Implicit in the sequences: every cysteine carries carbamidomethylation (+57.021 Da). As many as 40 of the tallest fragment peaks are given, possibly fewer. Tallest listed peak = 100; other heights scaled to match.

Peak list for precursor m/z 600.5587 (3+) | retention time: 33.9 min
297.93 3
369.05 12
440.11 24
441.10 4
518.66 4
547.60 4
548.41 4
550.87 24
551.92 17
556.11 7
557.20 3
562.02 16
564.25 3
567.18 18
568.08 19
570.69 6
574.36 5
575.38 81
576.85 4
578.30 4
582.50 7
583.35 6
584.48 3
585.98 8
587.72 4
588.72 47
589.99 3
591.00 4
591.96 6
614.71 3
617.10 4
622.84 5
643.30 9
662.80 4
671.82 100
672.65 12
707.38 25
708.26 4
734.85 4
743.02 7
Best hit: EGEAAGGDHETESTS(ph)DK - long shot, 30% / EGEAAGGDHETES(ph)TSDK - long shot, 30% / EGEAAGGDHET(ph)ESTSDK - long shot, 15% / EGEAAGGDHETEST(ph)SDK - long shot, 15%
Positional isomers that this scan does not fully resolve.
Protein match: Phosphatidate cytidylyltransferase 1 (Cds1, P98191)
Location: 23-39
Organism: Mus musculus
Fragment annotation for the leading candidate: 617.10 is y5+, 614.71 is y10++, 643.30 is y11++, 671.82 is y12++, 707.38 is y13++, 743.02 is y14++, 622.84 is y12-H3PO4++, 369.05 is b4-H2O+, 440.11 is b5-H2O+ or y8-H3PO4++, 568.08 is parent-H3PO4+++

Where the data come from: Organism of origin: Mus musculus. Conditions of this sample: material: hippocampus; time: 9 months of age; extract: TiO2-enriched phosphopeptides. Proteins were subjected to digestion with trypsin. The fragmentation method was CID, and the measurements were made on LTQ Orbitrap Elite. Fragment m/z values are accurate only to about 0.5.